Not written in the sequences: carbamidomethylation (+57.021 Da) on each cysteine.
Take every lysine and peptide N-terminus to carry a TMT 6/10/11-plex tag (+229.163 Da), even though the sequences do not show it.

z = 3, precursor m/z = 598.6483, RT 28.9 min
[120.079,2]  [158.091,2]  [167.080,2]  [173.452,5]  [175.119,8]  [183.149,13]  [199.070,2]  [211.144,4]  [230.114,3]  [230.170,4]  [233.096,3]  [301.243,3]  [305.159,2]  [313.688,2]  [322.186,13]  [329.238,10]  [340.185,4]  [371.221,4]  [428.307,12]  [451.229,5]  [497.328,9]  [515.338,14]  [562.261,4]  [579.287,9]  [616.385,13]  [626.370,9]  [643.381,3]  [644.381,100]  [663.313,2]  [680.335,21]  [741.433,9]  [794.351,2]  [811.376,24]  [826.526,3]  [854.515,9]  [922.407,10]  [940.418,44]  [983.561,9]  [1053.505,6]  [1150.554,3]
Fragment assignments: 175.119 -> y1 | 322.186 -> y2 | 451.229 -> y3 | 579.287 -> y4 | 680.335 -> y5 | 811.376 -> y6 | 940.418 -> y7 | 1053.505 -> y8 | 1150.554 -> y9 | 329.238 -> b1 | 428.307 -> b2 | 515.338 -> b3 | 644.381 -> b4 | 741.433 -> b5 | 854.515 -> b6 | 983.561 -> b7 | 158.091 -> y1-NH3 | 305.159 -> y2-NH3 | 562.261 -> y4-NH3 | 663.313 -> y5-NH3 | 794.351 -> y6-NH3 | 922.407 -> y7-H2O | 497.328 -> b3-H2O | 626.370 -> b4-H2O | 301.243 -> a1 | 616.385 -> a4 | 826.526 -> a6 | 183.149 -> internal-PI-CO | 211.144 -> internal-PI | 230.114 -> internal-TQ | 233.096 -> internal-MT | 340.185 -> internal-EPI | 120.079 -> Imm-F | 230.170 -> whole tag
Best match: VVSEPIEMTQEFR
Match confidence: very strong, 99%
Modified residues: only the fixed ones; Monoisotopic mass: 1792.9232 Da; Precursor error: -0.1 ppm; Explained intensity: 95%; Bond coverage: 12 of 12; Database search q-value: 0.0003; Order taken from the database: none

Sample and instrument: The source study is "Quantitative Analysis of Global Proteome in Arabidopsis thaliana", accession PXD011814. The material is from Arabidopsis thaliana. Sample conditions: material: seedling. Enzyme: trypsin. Peptides were fragmented with HCD and the spectra were recorded on Q Exactive.